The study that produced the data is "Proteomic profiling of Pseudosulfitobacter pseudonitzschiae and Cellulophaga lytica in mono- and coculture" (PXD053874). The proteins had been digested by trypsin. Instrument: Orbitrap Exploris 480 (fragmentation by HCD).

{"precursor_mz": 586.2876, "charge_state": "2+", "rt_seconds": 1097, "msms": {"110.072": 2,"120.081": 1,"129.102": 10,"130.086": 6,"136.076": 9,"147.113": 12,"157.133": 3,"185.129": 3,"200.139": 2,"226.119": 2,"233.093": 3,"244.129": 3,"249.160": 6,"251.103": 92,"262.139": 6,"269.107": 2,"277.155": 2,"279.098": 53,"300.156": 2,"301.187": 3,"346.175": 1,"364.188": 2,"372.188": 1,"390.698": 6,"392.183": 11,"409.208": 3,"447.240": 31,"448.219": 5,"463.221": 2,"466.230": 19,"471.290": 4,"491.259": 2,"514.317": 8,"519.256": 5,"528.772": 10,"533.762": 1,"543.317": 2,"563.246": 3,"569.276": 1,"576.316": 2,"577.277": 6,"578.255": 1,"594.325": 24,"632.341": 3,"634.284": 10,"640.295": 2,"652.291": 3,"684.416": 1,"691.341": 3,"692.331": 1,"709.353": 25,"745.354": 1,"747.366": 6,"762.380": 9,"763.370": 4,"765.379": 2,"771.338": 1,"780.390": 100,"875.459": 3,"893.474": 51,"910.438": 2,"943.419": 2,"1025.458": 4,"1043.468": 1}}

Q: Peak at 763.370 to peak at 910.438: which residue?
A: Gap 147.068: phenylalanine (F), residue mass 147.068.

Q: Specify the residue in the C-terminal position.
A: The residue is lysine (K).

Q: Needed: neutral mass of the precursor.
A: 1170.561 Da; that is (m/z − 1.00728) times 2.

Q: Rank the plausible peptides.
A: {"DYIADKGFDK": "almost certain"}

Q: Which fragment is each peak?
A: y1 (147.113); y2 (262.139); y3 (409.208); y4 (466.230); y5 (594.325); y6 (709.353); y7 (780.390); y7^2 (390.698); y8 (893.474); y8^2 (447.240); y9^2 (528.772); b2 (279.098); b3 (392.183); b4 (463.221); b7 (763.370); b8 (910.438); b9 (1025.458); y1-H2O (129.102); y1-NH3 (130.086); y2-H2O (244.129); y4-H2O (448.219); y5-H2O (576.316); y6-H2O (691.341); y6-NH3 (692.331); y6-H2O^2 (346.175); y7-H2O (762.380); y8-H2O (875.459); b7-H2O (745.354); a2 (251.103); a3 (364.188); p-H2O^2 (577.277); internal-IA-CO (157.133); internal-IA (185.129); internal-YI-CO (249.160); internal-YI (277.155); internal-IAD (300.156); internal-ADKG (372.188); imm. F (120.081); imm. Y (136.076)

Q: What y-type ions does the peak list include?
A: y1, y2, y3, y4, y5, y6, y7, y8 and y9.

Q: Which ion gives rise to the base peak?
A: m/z 780.390 represents y7, namely the last 7 residues (ADKGFDK), charge 1+.